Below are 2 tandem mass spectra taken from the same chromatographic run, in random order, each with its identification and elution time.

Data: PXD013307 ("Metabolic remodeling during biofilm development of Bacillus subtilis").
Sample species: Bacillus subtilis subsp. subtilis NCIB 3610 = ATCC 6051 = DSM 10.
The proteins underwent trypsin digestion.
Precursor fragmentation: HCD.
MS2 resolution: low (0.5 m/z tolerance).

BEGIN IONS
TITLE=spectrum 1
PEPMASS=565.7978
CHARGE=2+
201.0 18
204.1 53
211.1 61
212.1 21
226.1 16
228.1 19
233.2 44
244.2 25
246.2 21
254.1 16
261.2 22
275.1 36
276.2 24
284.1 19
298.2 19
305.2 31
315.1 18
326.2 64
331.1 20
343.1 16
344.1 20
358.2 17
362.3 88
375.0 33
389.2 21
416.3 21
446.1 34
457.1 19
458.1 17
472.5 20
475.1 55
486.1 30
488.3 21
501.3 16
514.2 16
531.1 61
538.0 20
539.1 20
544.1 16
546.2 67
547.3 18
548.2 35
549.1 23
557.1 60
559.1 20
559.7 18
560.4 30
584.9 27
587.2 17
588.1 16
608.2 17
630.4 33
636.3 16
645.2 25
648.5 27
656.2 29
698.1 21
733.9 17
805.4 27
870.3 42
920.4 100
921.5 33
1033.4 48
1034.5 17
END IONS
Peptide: PLDC[Carbamidomethyl]VAIGTGK (prob. 0.99)
Ions assigned: y(9) (920.4) | y(4) (362.3) | y(6) (546.2) | b(3) (326.2) | b(2) (211.1) | precursor-H2O²⁺ (557.1) | y(5) (475.1) | y(2) (204.1) | y(10) (1033.4) | y(9)+i (921.5) | y(3) (305.2) | b(4) (486.1) | b(6) (656.2) | y(8) (805.4) | y(7) (645.2) | y(4)-H2O (344.1) | a(3) (298.2) | y(6)+i (547.3) | y(10)+i (1034.5)
Recorded at 30.9 min

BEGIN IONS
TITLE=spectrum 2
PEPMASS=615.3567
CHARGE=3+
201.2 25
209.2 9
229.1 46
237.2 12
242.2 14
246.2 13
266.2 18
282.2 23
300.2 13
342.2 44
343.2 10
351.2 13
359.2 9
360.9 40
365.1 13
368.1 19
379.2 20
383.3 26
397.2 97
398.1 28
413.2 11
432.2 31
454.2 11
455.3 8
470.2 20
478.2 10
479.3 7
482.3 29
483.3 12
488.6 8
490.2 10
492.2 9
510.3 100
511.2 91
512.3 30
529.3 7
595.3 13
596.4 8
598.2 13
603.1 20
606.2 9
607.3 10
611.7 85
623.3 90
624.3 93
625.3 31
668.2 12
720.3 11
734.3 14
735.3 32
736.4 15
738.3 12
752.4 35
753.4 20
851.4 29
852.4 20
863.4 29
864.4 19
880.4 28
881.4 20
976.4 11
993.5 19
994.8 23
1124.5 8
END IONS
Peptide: PALDIIPMLQQLGAHVK (prob. 0.99)
Ions assigned: b(5) (510.3) | b(4) (397.2) | y(6) (624.3) | y(5) (511.2) | b(6) (623.3) | y(11)²⁺ (611.7) | y(2)-NH3 (229.1) | y(7) (752.4) | y(7)-NH3 (735.3) | y(6)+i (625.3) | y(5)+i (512.3) | b(8) (851.4) | y(8)-NH3 (863.4) | y(8) (880.4) | b(4)+i (398.1) | y(3) (383.3) | b(3) (282.2) | b(8)+i (852.4) | b(4)-H2O (379.2) | y(8)+i (881.4) | y(7)+i (753.4) | y(9) (993.5) | y(8)-NH3+i (864.4) | y(7)-NH3+i (736.4) | y(7)-H2O (734.3) | a(6) (595.3) | y(3)-H2O (365.1) | y(2) (246.2) | b(7) (720.3) | y(4) (454.2) | y(6)-NH3 (607.3) | b(5)-H2O (492.2) | y(10) (1124.5)
Recorded at 64.6 min